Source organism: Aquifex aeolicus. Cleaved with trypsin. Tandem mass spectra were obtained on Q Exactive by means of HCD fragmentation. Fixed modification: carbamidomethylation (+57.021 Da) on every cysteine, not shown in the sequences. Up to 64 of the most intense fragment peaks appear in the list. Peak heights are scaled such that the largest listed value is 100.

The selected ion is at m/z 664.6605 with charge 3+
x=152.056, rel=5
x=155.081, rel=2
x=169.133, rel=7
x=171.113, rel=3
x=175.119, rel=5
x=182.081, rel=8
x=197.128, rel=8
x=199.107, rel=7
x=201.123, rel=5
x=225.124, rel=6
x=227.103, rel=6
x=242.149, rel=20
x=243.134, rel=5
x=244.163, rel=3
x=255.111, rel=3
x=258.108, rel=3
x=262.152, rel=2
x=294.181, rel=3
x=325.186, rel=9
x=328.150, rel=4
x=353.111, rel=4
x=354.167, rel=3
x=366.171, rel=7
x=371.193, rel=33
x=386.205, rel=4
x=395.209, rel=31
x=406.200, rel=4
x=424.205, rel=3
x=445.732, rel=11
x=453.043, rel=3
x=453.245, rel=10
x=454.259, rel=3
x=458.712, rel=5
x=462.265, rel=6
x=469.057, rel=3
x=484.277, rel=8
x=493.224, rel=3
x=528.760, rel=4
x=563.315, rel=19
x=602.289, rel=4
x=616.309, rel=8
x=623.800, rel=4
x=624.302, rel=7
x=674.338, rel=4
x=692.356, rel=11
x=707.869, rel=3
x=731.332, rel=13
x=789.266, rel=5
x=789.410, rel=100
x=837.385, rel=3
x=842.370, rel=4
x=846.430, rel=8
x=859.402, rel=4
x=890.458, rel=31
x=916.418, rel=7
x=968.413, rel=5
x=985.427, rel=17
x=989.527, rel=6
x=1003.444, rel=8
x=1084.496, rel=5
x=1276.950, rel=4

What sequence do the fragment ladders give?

The neutral mass calculated from the precursor m/z 664.6605 and charge 3+ is 1990.960 Da.

y series, reading in from the C-terminus, initial value water plus a proton (19.018):
y1 175.119: +156.101 = R
y2 262.152: +87.033 = S
y4 462.265: +200.113 = tentatively L/I + S, or T + V, order unknown
y5 563.315: +101.050 = T
y6 692.356: +129.041 = E
y7 789.410: +97.054 = P
y8 890.458: +101.048 = T
y9 989.527: +99.069 = V
End of the y ladder to MH+: 1002.44 = a gap, left open

For the b series, read from the N-terminus and start from a proton (1.007):
b2 197.128: +196.121 = tentatively P + V, order unknown
b3 325.186: +128.058 = Q
b4 453.245: +128.059 = Q
b5 616.309: +163.064 = Y
b6 731.332: +115.023 = D
b7 859.402: +128.070 = Q
b8 916.418: +57.016 = G
b9 1003.444: +87.026 = S

These steps get as far as [196.121]QQYDQGSVTPET[200.113]SR, leaving the gaps open.

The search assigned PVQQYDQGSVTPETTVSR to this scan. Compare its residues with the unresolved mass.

The gap of 196.121 is PV, calculated 196.121.
The gap of 200.113 is TV, calculated 200.116.
Its calculated mass is 1990.960 Da, and the precursor gives 1990.960.

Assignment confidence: 99%
Assignments: 175.12 (y(1)), 262.15 (y(2)), 462.27 (y(4)), 563.32 (y(5)), 692.36 (y(6)), 789.41 (y(7)), 395.21 (y(7)(2+)), 890.46 (y(8)), 445.73 (y(8)(2+)), 989.53 (y(9)), 197.13 (b(2)), 325.19 (b(3)), 453.25 (b(4)), 616.31 (b(5)), 731.33 (b(6)), 859.40 (b(7)), 916.42 (b(8)), 1003.44 (b(9)), 386.21 (y(7)-H2O(2+)), 842.37 (b(7)-NH3), 985.43 (b(9)-H2O), 1084.50 (b(10)-H2O), 169.13 (a(2)), 171.11 (int TP-CO), 199.11 (int TP), 201.12 (int VT), 227.10 (int PE), 328.15 (int TPE)